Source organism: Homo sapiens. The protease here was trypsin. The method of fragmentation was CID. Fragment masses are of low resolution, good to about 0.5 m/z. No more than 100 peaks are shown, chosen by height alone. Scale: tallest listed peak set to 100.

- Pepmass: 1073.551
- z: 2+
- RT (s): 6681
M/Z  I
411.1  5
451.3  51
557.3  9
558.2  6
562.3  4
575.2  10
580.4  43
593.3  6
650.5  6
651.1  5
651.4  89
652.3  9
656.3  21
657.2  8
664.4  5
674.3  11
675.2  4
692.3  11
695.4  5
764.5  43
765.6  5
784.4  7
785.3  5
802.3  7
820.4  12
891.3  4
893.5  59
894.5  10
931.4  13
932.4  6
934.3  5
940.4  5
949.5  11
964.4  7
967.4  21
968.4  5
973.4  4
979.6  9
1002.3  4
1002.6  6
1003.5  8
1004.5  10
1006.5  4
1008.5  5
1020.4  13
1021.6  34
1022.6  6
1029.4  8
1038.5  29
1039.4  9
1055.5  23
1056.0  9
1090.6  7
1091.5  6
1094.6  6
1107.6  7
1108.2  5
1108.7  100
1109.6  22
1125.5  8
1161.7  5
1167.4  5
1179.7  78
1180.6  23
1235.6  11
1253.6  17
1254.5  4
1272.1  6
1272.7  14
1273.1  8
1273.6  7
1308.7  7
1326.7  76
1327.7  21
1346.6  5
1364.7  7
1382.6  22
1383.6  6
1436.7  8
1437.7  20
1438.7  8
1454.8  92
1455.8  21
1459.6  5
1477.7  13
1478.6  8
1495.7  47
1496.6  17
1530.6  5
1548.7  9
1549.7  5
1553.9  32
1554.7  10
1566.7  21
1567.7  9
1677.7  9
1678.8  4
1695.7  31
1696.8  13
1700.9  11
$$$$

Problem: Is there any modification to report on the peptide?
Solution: Yes, it is modified: a TMTpro tag on K17.

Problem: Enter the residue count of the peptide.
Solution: Residues: 17.

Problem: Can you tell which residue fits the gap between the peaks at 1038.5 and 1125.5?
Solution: The gap equals 87.0 and corresponds to serine (S), which has a residue mass of 87.0.

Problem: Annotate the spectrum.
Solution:
451.3 y1
562.3 y2-H2O
575.2 b6-H2O
580.4 y2
593.3 b6
651.4 y3
652.3 y3 isotope
664.4 a7
674.3 b7-H2O
675.2 b7-H2O isotope
692.3 b7
764.5 y4
765.6 y4 isotope
802.3 b8-H2O
820.4 b8
893.5 y5
894.5 y5 isotope
949.5 b9-H2O
967.4 b9
968.4 b9 isotope
979.6 y15++
1003.5 y6-H2O
1004.5 y6-NH3
1020.4 b10-H2O
1021.6 y6
1022.6 y6 isotope
1038.5 b10
1039.4 b10 isotope
1090.6 y7-H2O
1107.6 b11-H2O
1108.7 y7
1109.6 y7 isotope
1125.5 b11
1161.7 y8-H2O
1179.7 y8
1180.6 y8 isotope
1235.6 b12-H2O
1253.6 b12
1254.5 b12 isotope
1308.7 y9-H2O
1326.7 y9
1327.7 y9 isotope
1364.7 b13-H2O
1382.6 b13
1383.6 b13 isotope
1436.7 y10-H2O
1437.7 y10-NH3
1438.7 y10-NH3 isotope
1454.8 y10
1455.8 y10 isotope
1477.7 b14-H2O
1495.7 b14
1496.6 b14 isotope
1548.7 b15-H2O
1553.9 y11
1554.7 y11 isotope
1566.7 b15
1567.7 b15 isotope
1677.7 b16-H2O
1695.7 b16
1696.8 b16 isotope
1700.9 y12

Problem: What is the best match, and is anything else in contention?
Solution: STGEAFVQFASQEIAEK[+304.2071]
Reliability: confident

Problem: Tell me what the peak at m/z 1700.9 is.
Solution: Peak m/z 1700.9 -> y12: the last 12 residues (FVQFASQEIAEK), charge 1+.

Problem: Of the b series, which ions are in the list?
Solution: b6, b7, b8, b9, b10, b11, b12, b13, b14, b15 and b16.

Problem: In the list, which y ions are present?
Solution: y1, y2, y3, y4, y5, y6, y7, y8, y9, y10, y11, y12 and y15.

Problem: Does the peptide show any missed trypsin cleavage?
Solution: No missed cleavages.